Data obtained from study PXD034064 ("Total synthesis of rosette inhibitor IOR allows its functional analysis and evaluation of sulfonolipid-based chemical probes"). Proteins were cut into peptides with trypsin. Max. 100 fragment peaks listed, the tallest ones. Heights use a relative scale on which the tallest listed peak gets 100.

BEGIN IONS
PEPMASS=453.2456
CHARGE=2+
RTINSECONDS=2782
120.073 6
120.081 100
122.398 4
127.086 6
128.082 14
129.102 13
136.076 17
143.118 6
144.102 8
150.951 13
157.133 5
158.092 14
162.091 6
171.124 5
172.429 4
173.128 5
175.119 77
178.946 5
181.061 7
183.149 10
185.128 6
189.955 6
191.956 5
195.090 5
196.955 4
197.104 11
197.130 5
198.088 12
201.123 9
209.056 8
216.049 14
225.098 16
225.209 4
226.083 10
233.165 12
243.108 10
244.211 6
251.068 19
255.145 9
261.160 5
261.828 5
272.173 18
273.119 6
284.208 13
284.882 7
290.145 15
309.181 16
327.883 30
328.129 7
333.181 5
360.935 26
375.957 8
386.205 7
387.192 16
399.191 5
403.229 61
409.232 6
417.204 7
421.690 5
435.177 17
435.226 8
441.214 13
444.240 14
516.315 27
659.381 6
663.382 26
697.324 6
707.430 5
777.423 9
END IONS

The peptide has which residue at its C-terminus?
The residue is arginine (R).

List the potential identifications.
QNFIIDR - near certain, 99%

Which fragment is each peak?
mz,ion
120.081,imm. F
158.092,y1-NH3
175.119,y1
225.098,b2-H2O
226.083,b2-NH3
233.165,internal-FI-CO
243.108,b2
261.160,internal-FI
273.119,y2-NH3
290.145,y2
386.205,y3-NH3
403.229,y3
444.240,precursor-H2O^2+
516.315,y4
663.382,y5
777.423,y6

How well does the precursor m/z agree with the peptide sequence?
The theoretical value, m/z 453.2456, yields a relative error of 0.0 ppm.

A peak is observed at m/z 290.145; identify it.
m/z 290.145, ion y2, the last 2 residues (DR), charge 1+.

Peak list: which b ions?
b2.